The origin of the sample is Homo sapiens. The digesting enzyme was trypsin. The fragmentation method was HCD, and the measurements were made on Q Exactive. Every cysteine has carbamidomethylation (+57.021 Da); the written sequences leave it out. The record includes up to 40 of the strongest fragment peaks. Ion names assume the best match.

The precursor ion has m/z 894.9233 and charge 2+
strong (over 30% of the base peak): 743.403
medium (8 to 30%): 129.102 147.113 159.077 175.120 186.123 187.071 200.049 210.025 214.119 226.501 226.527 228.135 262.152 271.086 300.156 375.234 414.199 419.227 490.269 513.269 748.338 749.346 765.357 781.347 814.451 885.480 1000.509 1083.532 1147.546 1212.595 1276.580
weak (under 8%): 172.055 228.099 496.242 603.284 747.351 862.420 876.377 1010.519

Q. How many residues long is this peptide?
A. The peptide has 17 residues.

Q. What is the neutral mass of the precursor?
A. 1787.832 Da, which is the difference m/z − 1.00728 multiplied by 2.

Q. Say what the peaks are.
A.
a2: 159.077
y1: 175.120
int(NV-CO): 186.123
b2: 187.071
int(NV): 214.119
int(IN): 228.135
y2: 262.152
b3: 300.156
y3: 375.234
b4: 414.199
y4: 490.269
b5-NH3: 496.242
b5: 513.269
y7: 743.403
y8: 814.451
y9: 885.480
y10: 1000.509
y11: 1147.546
y12-CH4SO: 1212.595
y12: 1276.580

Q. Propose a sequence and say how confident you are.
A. GEINVEM[+15.9949]DAAPGVDLSR
Probability correct: 99%

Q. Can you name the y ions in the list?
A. y1, y2, y3, y4, y7, y8, y9, y10, y11 and y12.

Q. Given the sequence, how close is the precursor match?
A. Calculation gives m/z 894.9253, hence an error of -2.2 ppm.